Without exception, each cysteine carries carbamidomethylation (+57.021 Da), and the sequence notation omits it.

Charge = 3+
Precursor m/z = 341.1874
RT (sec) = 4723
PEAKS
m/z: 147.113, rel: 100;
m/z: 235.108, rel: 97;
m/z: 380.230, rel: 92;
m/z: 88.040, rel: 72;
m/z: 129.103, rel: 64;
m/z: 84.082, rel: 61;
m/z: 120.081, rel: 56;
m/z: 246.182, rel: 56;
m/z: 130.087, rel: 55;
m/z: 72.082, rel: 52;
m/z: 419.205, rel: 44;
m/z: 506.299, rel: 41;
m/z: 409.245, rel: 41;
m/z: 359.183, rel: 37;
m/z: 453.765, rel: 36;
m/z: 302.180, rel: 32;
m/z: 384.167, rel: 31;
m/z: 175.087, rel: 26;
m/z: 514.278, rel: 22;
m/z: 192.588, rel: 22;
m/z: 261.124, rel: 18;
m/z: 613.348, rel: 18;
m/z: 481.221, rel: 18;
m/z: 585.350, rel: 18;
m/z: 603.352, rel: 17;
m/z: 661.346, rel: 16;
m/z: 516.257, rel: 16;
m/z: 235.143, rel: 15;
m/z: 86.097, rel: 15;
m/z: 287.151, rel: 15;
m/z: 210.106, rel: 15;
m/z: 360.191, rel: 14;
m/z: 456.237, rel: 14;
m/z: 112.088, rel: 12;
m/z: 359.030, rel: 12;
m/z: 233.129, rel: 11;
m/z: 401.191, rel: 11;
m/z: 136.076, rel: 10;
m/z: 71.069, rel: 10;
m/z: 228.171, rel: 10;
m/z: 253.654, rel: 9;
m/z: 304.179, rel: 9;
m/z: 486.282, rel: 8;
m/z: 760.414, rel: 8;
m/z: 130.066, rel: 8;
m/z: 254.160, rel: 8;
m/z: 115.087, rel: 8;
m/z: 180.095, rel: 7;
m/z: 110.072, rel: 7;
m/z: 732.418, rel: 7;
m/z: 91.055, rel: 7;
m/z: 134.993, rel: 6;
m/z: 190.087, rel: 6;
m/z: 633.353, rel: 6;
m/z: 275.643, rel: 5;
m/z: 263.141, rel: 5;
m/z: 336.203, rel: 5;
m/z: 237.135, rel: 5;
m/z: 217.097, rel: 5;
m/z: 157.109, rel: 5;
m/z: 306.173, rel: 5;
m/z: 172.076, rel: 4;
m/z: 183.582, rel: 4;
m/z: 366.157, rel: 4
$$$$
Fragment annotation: y1 +K (147.113); y2 +V (246.182); y3 +Y (409.245); y4 +P (506.299); y4^2 (253.654); y5 +P (603.352); y5^2 (302.180); y6^2 +R (380.230); y7^2 +F (453.765); b3 +DFR (419.205); b3^2 (210.106); b4 +P (516.257); y1-18 (129.103); y1-17 (130.087); y2-18 (228.171); b3-18 (401.191); a1 (88.040); a2 (235.108); int. PY-28 (233.129); int. YV-28 (235.143); int. RP (254.160); int. PY (261.124); int. YV (263.141); int. FR (304.179); int. PYV (360.191); int. RPPY (514.278); immonium V (72.082); immonium K-17 (84.082); immonium R-17 (112.088); immonium F (120.081); immonium Y (136.076)
Match: DFRPPYVK
Reliability: firm, 99%
Mods: none
Calculated monoisotopic mass: 1020.5393 Da
Explained intensity: 75%
Cleavages seen: 7 of 7
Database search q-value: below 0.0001
Protein match: Pyrethroid hydrolase Ces2e (Ces2e, Q8BK48)
Position in protein: 447-454
Organism: Mus musculus
Observed mass: 1020.540 Da
Stretches of unproven order: none

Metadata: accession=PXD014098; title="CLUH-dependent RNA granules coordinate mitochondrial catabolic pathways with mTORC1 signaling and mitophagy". The sample was obtained from Mus musculus. Recorded for this sample: material: primary hepatocytes; genotype: liver-specific Cluh knockout. The enzyme used for digestion was trypsin. Precursors were fragmented using HCD; instrument: Q Exactive.